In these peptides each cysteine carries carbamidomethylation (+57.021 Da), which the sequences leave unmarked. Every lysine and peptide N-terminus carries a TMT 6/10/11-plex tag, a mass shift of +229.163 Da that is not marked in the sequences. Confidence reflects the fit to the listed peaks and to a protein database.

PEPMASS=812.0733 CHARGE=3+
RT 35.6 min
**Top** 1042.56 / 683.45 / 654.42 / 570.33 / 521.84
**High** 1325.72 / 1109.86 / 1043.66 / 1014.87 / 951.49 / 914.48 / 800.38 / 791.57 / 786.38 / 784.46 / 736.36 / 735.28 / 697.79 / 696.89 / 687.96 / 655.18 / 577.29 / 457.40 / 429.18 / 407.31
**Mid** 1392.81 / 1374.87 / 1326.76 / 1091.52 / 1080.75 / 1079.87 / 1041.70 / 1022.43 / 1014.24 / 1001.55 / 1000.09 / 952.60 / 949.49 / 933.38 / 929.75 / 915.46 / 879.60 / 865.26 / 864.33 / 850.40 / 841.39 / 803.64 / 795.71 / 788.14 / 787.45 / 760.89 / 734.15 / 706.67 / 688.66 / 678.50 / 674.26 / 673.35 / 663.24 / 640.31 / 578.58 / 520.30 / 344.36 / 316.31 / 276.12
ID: EEGQLQQPSVSASEGTGLMTR
Posterior probability: 0.99
Not ruled out: nothing close
Modified residues: only the fixed ones
Chemical formula: C97[13C]4H169N28[15N]O38S
Calculated mass: 2433.2009 Da
Mass error: -1.1 ppm
Matched intensity: 60%
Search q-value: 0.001
Protein's organism: Mus musculus
Neutral mass: 2433.198 Da
Interpreted peaks: 276.12 = y2, 407.31 = y3, 520.30 = y4, 577.29 = y5, 678.50 = y6, 735.28 = y7, 864.33 = y8, 951.49 = y9, 1022.43 = y10, 1392.81 = y14, 696.89 = y14++, 760.89 = y15++, 673.35 = b4, 914.48 = b6, 1042.56 = b7, 521.84 = b7++, 570.33 = b8++, 1325.72 = b10, 663.24 = b10++, 850.40 = b14++, 929.75 = b16++, 1014.87 = b18++, 933.38 = y9-H2O, 1091.52 = y11-H2O, 687.96 = y14-H2O++, 654.42 = b10-H2O++, 841.39 = b14-H2O++, 786.38 = b5 or b13++, 674.26 = b4 M+1, 865.26 = y8 M+1, 915.46 = b6 M+1, 952.60 = y9 M+1, 1043.66 = b7 M+1, 1326.76 = b10 M+1

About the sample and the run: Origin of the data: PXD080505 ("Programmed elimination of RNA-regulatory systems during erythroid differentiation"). Organisms in this study: Homo sapiens and Mus musculus. Experimental condition: material: sorted blood reticulocytes; method: TMT multiplexed, SPS-MS3 with FAIMS; fraction: BPRP fraction 05. Proteolysis: trypsin. The fragments were produced by CID. Expect fragment mass errors of up to 0.5 m/z.